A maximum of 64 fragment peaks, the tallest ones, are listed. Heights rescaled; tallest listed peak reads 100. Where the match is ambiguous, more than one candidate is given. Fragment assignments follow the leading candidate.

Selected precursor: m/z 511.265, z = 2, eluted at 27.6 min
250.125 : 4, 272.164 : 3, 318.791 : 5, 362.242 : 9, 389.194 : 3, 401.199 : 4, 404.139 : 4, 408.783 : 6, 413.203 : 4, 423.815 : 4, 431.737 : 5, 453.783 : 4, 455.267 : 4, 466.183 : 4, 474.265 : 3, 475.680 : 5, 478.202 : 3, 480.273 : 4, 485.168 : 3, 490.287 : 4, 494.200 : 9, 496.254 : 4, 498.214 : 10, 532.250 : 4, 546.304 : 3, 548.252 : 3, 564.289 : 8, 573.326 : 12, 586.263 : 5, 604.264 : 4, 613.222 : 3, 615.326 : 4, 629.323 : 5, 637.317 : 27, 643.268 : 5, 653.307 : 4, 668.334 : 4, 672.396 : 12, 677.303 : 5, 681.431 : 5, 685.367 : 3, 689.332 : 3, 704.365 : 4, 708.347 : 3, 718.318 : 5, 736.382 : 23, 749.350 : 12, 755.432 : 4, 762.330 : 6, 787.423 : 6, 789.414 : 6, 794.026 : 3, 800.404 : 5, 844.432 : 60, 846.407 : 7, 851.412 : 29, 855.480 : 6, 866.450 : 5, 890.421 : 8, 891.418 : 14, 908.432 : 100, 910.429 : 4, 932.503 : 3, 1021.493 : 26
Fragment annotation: 490.287 y4 | 637.317 y5 | 736.382 y6 | 851.412 y7 | 908.432 y8 | 762.330 b7 | 844.432 y8-CH4SO | 890.421 y8-H2O | 891.418 y8-NH3 | 643.268 b6-H2O
Candidate peptides: {"IGDVM[Oxidation]ETLK": "secure"}
Modifications: oxidation on M5
Elemental formula: C43H76N10O16S
Share of listed intensity explained: 49%
Cleavages seen: 6 of 8
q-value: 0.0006
Neutral mass: 1020.515 Da

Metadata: Enzymatic digestion was performed using trypsin. Spectra were acquired on timsTOF Pro.